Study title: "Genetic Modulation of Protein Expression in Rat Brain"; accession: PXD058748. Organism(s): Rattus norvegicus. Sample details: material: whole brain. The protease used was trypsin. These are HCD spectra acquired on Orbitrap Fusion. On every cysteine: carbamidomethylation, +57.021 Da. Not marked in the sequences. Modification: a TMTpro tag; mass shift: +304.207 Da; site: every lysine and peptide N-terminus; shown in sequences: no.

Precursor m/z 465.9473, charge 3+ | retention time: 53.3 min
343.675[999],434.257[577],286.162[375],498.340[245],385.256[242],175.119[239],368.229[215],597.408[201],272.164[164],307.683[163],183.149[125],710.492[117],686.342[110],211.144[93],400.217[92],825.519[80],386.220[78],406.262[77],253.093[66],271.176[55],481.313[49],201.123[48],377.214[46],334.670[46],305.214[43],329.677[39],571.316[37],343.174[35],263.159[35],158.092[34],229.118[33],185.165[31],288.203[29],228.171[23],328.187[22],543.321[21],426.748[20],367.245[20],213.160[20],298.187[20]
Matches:
* EHDLVLPIR - 99%
Calculated monoisotopic mass: 1394.8206 Da; Error: -0.4 ppm; Bond coverage: 8 of 8; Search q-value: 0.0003; Measured neutral mass: 1394.820 Da; Stretches of unproven order: none
Interpreted peaks: y1-NH3 at 158.09, y1 at 175.12, LP-CO internal at 183.15, LV-CO internal at 185.17, DL-CO internal at 201.12, LP internal at 211.14, LV internal at 213.16, DL internal at 229.12, HD internal at 253.09, y2-NH3 at 271.18, b2^2 at 286.16, y2 at 288.20, whole tag at 305.21, DLV internal at 328.19, b3-H2O^2 at 334.67, b3^2 at 343.68, y3-H2O at 367.25, y3-NH3 at 368.23, y3 at 385.26, b4^2 at 400.22, a1 at 406.26, b1 at 434.26, y4-NH3 at 481.31, y4 at 498.34, a2 at 543.32, b2 at 571.32, y5 at 597.41, b3 at 686.34, y6 at 710.49, y7 at 825.52